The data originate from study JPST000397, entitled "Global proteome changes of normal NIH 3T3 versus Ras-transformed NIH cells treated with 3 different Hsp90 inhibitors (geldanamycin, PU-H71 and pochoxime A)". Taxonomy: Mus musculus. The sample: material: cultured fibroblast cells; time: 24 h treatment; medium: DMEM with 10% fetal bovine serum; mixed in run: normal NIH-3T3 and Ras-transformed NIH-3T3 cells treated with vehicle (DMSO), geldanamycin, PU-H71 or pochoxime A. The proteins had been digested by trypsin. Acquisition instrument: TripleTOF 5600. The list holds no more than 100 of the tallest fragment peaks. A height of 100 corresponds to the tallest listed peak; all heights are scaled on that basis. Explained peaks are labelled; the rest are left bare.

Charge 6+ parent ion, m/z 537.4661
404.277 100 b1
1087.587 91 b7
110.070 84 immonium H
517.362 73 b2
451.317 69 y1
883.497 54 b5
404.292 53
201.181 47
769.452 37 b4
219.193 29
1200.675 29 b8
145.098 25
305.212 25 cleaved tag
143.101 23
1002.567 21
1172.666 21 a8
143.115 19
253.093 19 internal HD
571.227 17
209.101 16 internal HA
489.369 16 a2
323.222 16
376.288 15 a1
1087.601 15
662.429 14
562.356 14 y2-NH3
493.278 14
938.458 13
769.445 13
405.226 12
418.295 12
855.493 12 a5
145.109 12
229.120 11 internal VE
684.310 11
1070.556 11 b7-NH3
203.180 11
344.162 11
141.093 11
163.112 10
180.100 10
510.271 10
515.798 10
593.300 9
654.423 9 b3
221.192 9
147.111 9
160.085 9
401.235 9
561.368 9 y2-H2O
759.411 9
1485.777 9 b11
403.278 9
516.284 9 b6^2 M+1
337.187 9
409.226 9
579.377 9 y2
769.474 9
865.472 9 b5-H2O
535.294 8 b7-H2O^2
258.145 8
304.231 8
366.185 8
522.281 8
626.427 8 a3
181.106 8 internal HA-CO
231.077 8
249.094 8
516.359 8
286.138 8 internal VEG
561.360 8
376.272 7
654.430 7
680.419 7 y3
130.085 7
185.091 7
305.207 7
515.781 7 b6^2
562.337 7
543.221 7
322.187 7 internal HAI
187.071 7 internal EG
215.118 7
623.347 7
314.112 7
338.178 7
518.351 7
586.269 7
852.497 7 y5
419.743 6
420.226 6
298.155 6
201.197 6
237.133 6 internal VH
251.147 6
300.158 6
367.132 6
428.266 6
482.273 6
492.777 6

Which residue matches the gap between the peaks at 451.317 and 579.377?
With a residue mass of 128.059, glutamine (Q) matches the gap of 128.060.

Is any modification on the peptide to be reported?
Yes, the peptide is modified: an iTRAQ 8-plex tag on the N-terminus, oxidation on M13 and an iTRAQ 8-plex tag on K24.

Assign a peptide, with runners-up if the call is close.
[+304.2054]-VIHDNFGIVEGLM[+15.9949]TTVHAITATQK[+304.2054]
Est. probability: 0.98

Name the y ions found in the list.
y1, y2, y3 and y5.

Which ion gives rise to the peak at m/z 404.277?
The peak at m/z 404.277 belongs to b1, i.e. the first residue (V), charge 1+.

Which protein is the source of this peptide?
Glyceraldehyde-3-phosphate dehydrogenase (Gapdh, P16858), residues 161 to 184 (other genes whose proteins hold it: 2).